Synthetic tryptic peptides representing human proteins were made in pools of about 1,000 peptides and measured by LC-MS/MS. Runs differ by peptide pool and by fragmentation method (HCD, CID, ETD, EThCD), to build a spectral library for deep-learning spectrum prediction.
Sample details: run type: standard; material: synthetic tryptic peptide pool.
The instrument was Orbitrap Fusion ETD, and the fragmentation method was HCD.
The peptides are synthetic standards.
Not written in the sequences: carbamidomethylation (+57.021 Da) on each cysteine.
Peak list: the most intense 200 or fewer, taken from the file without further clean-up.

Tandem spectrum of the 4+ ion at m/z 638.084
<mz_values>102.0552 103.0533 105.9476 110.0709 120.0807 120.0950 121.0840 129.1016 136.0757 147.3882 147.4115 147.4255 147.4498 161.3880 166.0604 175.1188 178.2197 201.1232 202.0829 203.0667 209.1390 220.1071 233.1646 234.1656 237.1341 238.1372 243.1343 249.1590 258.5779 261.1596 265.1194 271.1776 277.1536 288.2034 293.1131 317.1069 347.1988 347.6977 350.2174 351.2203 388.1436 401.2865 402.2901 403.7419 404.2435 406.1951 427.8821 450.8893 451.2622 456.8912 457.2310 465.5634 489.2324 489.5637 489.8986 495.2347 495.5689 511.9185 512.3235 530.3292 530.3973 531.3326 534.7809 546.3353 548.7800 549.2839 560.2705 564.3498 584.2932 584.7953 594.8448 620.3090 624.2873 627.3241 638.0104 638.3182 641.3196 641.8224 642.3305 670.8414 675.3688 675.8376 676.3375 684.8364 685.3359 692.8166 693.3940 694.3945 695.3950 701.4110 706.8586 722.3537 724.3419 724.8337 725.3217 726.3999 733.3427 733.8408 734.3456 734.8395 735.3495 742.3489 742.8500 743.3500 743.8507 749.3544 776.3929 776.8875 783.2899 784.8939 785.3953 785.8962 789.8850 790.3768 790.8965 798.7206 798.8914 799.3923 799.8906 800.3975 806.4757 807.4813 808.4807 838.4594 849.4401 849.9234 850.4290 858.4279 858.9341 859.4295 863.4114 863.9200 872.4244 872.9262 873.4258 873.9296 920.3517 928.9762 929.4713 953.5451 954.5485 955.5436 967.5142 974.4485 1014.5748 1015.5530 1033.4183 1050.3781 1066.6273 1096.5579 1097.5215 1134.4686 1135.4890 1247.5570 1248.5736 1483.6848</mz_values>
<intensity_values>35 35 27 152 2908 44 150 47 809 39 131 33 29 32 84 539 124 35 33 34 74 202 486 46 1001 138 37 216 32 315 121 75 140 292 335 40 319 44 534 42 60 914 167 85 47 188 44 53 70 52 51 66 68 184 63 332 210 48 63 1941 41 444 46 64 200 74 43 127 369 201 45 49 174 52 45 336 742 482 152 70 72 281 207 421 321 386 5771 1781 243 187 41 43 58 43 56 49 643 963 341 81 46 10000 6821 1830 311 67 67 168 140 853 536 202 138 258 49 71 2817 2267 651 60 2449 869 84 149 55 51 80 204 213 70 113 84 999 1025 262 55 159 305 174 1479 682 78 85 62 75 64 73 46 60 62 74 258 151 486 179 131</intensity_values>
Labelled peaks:
y1 +R 175.1188
y2 +L 288.2034
y3 +I 401.2865
y4 +E 530.3292
y5 +Y 693.3940
y5²⁺ 347.1988
y6 +L 806.4757
y6²⁺ 403.7419
y7 +F 953.5451
y8 +I 1066.6273
b2 +VH 237.1341
b3 +I 350.2174
b4 +T 451.2622
b5 +L 564.3498
b6 +H 701.4110
b7 +H 838.4594
b8 +E 967.5142
b9 +E 1096.5579
b9²⁺ 548.7800
b10²⁺ +A 584.2932
b11²⁺ +N 641.3196
b11³⁺ 427.8821
b12²⁺ +S 684.8364
b12³⁺ 456.8912
b13 +D 1483.6848
b13²⁺ 742.3489
b13³⁺ 495.2347
b14²⁺ +I 798.8914
b15²⁺ +F 872.4244
y2-NH3 271.1776
y4-H2O 512.3235
b5-H2O 546.3353
b13-H2O²⁺ 733.3427
b13-NH3²⁺ 733.8408
b14-H2O²⁺ 789.8850
b14-NH3²⁺ 790.3768
b15-H2O²⁺ 863.4114
a2 209.1390
int(NS) 202.0829
int(SD) 203.0667
int(IF-CO) 233.1646
int(EI) 243.1343
int(LY-CO) 249.1590
int(IF) 261.1596
int(YE-CO) 265.1194
int(LY) 277.1536
int(YE) 293.1131
int(NSD) 317.1069
int(ANSD) 388.1436
int(LYE) 406.1951
immonium E 102.0552
immonium H 110.0709
immonium F 120.0807
immonium Y 136.0757
immonium F+i 121.0840
int(IF-CO)+i 234.1656
b2+i 238.1372
y5²⁺+i 347.6977
b3+i 351.2203
y3+i 402.2901
y6²⁺+i 404.2435
b12³⁺+i 457.2310
b13³⁺+i 495.5689
y4+i 531.3326
b9²⁺+i 549.2839
b10²⁺+i 584.7953
b11²⁺+i 641.8224
b11²⁺+2i 642.3305
b12²⁺+i 685.3359
y5+i 694.3945
y5+2i 695.3950
b13-NH3²⁺+i 734.3456
b13-NH3²⁺+2i 734.8395
b13-NH3²⁺+3i 735.3495
b13²⁺+i 742.8500
b13²⁺+2i 743.3500
b13²⁺+3i 743.8507
b14²⁺+i 799.3923
b14²⁺+2i 799.8906
b14²⁺+3i 800.3975
y6+i 807.4813
y6+2i 808.4807
b15-H2O²⁺+i 863.9200
b15²⁺+i 872.9262
b15²⁺+2i 873.4258
b15²⁺+3i 873.9296
y7+i 954.5485
y7+2i 955.5436
Matches: {"VHITLHHEEANSDIFLYEILR": "99%"}
Modified residues: none | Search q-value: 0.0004 | Order not shown by the fragments: V1-H2